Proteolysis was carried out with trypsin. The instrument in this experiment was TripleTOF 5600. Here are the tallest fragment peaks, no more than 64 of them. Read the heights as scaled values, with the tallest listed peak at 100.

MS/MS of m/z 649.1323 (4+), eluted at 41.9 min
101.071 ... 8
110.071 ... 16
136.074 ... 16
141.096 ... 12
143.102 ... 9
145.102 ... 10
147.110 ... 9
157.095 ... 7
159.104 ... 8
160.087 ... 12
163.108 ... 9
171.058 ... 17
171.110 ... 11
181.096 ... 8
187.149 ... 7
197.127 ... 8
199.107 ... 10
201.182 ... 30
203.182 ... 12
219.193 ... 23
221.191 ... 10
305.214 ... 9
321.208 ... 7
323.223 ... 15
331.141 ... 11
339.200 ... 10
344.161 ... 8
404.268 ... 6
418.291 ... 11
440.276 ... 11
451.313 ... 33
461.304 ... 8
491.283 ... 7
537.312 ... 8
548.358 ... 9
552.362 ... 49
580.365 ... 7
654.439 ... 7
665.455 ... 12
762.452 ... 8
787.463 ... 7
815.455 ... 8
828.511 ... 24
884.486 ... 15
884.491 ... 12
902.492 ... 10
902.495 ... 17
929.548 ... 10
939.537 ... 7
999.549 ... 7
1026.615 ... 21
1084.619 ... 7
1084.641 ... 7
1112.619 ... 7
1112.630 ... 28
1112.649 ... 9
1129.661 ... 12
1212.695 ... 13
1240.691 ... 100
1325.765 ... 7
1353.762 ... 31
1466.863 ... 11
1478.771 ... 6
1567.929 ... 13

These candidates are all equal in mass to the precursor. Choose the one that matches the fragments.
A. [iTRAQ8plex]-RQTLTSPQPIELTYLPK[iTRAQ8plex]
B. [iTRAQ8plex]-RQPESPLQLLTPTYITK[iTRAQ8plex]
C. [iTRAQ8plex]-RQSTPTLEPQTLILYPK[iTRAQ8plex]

Answer: B, [iTRAQ8plex]-RQPESPLQLLTPTYITK[iTRAQ8plex]. Matched b and y ions: 1 for A, 14 for B and 1 for C.

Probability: 0.99
Interpreted peaks: 101.071 imm. Q, 136.074 imm. Y, 181.096 int TP-H2O, 199.107 int TP, 305.214 intact tag, 339.200 int PLQ, 451.313 y1, 491.283 b6-H2O 2+, 552.362 y2, 665.455 y3, 815.455 b4, 828.511 y4, 884.491 b5-H2O, 902.495 b5, 929.548 y5, 999.549 b6, 1026.615 y6, 1084.641 a7, 1112.630 b7, 1212.695 a8, 1240.691 b8, 1353.762 b9, 1466.863 b10, 1567.929 b11